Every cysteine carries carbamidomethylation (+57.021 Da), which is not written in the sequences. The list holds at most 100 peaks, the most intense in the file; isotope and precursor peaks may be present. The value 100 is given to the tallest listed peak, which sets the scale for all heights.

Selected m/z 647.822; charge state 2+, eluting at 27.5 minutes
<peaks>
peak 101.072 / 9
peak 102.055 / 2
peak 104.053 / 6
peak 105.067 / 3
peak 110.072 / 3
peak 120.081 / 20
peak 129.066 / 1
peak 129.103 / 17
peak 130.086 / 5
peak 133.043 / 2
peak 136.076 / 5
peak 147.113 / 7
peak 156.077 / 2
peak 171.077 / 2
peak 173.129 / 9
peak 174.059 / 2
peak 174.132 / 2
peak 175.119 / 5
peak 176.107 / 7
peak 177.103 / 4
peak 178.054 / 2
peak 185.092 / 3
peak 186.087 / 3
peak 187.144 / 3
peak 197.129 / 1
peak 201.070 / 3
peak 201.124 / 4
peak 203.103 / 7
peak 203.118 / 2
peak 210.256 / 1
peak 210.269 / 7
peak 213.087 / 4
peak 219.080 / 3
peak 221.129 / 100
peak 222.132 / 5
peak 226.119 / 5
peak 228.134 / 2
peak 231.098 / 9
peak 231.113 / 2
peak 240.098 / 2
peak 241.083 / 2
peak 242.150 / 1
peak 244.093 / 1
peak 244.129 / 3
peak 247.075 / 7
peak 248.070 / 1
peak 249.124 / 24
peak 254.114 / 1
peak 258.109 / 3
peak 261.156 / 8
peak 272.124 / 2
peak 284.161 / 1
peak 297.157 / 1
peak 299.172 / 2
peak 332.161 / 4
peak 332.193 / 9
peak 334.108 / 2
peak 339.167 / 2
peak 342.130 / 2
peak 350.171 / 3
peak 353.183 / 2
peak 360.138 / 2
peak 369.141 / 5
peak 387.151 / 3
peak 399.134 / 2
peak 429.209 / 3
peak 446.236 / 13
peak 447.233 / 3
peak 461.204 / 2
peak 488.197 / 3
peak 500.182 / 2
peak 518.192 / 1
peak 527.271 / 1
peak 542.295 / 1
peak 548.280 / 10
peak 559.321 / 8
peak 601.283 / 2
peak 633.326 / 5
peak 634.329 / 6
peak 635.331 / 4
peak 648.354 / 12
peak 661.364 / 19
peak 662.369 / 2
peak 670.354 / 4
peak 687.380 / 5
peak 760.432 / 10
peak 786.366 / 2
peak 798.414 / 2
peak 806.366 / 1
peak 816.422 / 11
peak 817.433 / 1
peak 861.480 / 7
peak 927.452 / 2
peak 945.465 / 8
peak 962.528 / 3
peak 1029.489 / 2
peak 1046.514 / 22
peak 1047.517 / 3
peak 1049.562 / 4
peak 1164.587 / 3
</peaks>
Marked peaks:
m/z 101.072: Q immonium
m/z 102.055: E immonium
m/z 120.081: F immonium
m/z 129.103: y1-H2O
m/z 130.086: y1-NH3
m/z 147.113: y1
m/z 186.087: internal NA
m/z 203.103: internal TE-CO
m/z 213.087: internal TE-H2O
m/z 221.129: a2
m/z 222.132: a2 13C
m/z 228.134: internal LN
m/z 231.098: internal TE
m/z 231.113: b2-H2O
m/z 240.098: internal EQ-H2O
m/z 242.150: internal QL
m/z 244.129: y2-NH3
m/z 249.124: b2
m/z 258.109: internal EQ
m/z 261.156: y2
m/z 299.172: internal LNA
m/z 332.161: b3-H2O
m/z 332.193: y3
m/z 342.130: internal TEE-H2O
m/z 350.171: b3
m/z 360.138: internal TEE
m/z 369.141: internal EEQ-H2O
m/z 387.151: internal EEQ
m/z 429.209: y4-NH3
m/z 446.236: y4
m/z 461.204: b4-H2O
m/z 488.197: internal TEEQ
m/z 542.295: y5-NH3
m/z 559.321: y5
m/z 670.354: y6-NH3
m/z 687.380: y6
m/z 798.414: y7-H2O
m/z 816.422: y7
m/z 817.433: y7 13C
m/z 927.452: y8-H2O
m/z 945.465: y8
m/z 1029.489: y9-NH3
m/z 1046.514: y9
m/z 1047.517: y9 13C
Sequences that fit:
1. TFTEEQLNANK (confidence 0.90)
Modified residues: none
Chemical formula: C55H87N15O21
Share of listed intensity explained: 63%
Bonds covered: 9 of 10
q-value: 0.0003
Residues whose order the peaks leave open: T1-F2

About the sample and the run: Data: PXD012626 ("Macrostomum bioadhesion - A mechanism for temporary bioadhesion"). Organism: Macrostomum lignano. Conditions of this sample: strain: DV1; material: tail tissue; extract: deglycosylated. Protease for the digest: trypsin. Peptides were fragmented with HCD and the spectra were recorded on Q Exactive.